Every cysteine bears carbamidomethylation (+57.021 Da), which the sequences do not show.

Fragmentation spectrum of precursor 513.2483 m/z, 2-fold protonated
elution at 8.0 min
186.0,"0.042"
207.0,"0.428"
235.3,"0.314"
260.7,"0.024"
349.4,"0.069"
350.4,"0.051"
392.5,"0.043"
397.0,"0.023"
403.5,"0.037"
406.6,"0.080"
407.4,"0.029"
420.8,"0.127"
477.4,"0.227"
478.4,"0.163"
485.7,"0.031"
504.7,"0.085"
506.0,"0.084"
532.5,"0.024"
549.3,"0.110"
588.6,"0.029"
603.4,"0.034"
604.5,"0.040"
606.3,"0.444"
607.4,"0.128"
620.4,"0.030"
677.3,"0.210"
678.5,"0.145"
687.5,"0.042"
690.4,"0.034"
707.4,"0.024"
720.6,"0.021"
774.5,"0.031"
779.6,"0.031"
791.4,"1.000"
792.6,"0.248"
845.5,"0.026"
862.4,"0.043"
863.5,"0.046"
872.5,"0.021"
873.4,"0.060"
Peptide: YANAEASATK 0.99
Monoisotopic mass: 1024.4825 Da; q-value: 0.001; Protein match: Solute-binding protein (SLIV_19965, A0ABM5R3P0); Location: 82-91
Peaks accounted for: a2 (207.0), b2 (235.3), b3 (349.4), y4 (406.6), y4 iso1 (407.4), y5 (477.4), b5 (549.3), b6-NH3 (603.4), y6 (606.3), y6 iso1 (607.4), b6 (620.4), y7 (677.3), b7-NH3 (690.4), b7 (707.4), y8-NH3 (774.5), y8 (791.4), y8 iso1 (792.6), y9-NH3 (845.5)

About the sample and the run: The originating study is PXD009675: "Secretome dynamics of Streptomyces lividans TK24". Sample source (organism): Streptomyces lividans TK24. The study follows how the secreted proteome of Streptomyces lividans TK24 changes with growth medium and growth phase. Cultures were grown in minimal medium, minimal medium with casamino acids, nutrient broth or phage medium. Culture supernatants were sampled in mid-log, late-log and stationary phase, with biological replicates. The sample: strain: TK24; material: culture supernatant (secretome); medium: minimal medium; time: late-log exponential phase; method: in-solution digestion. Proteins were proteolysed with trypsin. Ions fragmented via CID. Fragment m/z values are accurate only to about 0.5.